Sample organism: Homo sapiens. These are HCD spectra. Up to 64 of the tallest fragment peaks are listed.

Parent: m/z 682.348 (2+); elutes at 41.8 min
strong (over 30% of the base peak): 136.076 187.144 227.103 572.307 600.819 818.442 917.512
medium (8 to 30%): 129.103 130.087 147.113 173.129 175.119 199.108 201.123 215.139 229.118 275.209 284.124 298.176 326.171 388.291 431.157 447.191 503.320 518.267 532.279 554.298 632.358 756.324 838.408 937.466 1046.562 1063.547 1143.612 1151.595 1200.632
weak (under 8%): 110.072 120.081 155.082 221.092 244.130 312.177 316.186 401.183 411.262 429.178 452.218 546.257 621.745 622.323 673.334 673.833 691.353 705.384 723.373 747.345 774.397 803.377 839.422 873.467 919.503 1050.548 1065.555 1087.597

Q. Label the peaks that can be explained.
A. y_9^2 572.307; y_6 818.442; y_7 917.512; internal-PE 227.103; y_10^2 600.819; Y immonium 136.076; y_1-H2O 129.103; internal-PE-CO 199.108; y_1 147.113; internal-GPE 284.124; y_5 632.358; internal-PEV 326.171; y_8 1046.562; y_2 275.209; internal-EV-CO 201.123; b_4 447.191; y_3 388.291; y_10 1200.632; internal-PEVWED 756.324; y_9 1143.612; y_4 503.320; y_1-NH3 130.087; internal-EV 229.118; internal-WED 431.157; b_5 546.257; b_4-H2O 429.178; b_2 221.092; internal-GP 155.082; prec-NH3^2 673.833

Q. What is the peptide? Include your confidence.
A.
1) YGPEVWEDIKK | 99%

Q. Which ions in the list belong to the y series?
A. y1, y2, y3, y4, y5, y6, y7, y8, y9 and y10.